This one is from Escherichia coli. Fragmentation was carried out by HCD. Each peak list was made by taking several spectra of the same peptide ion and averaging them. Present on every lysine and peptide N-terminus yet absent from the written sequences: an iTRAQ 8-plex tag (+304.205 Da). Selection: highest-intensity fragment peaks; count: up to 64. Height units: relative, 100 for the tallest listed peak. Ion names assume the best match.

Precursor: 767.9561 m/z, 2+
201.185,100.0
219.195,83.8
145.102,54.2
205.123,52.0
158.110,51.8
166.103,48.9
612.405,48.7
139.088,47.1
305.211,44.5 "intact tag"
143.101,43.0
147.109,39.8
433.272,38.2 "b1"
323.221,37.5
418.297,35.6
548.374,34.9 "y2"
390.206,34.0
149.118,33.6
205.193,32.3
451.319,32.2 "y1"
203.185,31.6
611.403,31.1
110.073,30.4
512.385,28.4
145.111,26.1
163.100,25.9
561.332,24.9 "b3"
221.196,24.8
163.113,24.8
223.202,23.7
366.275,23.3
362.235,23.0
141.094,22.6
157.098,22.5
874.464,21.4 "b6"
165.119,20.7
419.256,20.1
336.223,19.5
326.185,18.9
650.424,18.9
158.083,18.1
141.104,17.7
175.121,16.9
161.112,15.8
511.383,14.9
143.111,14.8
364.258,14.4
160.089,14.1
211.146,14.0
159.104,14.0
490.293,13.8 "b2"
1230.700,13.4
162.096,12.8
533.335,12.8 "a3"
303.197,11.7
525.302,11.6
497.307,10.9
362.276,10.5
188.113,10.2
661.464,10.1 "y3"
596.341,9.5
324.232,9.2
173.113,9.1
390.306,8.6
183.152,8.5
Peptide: QGAPTDLPK
Reliability: good
Modifications: only the fixed ones | Share of listed intensity explained: 14% | Bond coverage: 6 of 8 | From protein: Transcriptional regulatory protein RcsB (rcsB, P0DMC7)